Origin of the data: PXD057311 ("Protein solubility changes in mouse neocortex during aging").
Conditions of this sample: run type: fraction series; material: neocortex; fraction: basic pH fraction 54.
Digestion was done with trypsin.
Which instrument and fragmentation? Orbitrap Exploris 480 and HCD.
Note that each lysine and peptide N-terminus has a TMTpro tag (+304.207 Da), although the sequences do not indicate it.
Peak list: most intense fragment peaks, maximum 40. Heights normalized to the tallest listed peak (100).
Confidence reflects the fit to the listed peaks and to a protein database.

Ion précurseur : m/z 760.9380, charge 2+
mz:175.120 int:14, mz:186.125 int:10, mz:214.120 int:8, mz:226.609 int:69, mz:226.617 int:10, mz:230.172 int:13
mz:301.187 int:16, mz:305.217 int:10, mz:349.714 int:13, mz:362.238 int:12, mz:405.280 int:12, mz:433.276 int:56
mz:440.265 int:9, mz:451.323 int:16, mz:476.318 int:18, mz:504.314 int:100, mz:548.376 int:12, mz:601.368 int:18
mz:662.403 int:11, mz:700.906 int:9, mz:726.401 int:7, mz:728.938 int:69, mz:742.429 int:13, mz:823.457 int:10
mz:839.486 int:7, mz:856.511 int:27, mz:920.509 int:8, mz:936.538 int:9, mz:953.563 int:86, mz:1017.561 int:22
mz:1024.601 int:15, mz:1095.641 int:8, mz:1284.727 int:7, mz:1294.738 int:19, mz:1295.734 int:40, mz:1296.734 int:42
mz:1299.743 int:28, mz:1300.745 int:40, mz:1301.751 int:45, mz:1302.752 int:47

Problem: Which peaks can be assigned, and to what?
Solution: y1 (175.120), y6 (726.401), y7 (823.457), y8 (920.509), y9 (1017.561), b1 (362.238), b2 (433.276), b3 (504.314), b4 (601.368), y6-CH4SO (662.403), y8-CH4SO (856.511), y9-CH4SO (953.563), y10-CH4SO (1024.601), y11-CH4SO (1095.641), a2 (405.280), a3 (476.318), precursor-CH4SO++ (728.938), tag ion (305.217)

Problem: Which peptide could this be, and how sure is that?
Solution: GAAPPPPPPM[+15.9949]IR (confident, 99%)

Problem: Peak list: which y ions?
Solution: y1, y6, y7, y8 and y9.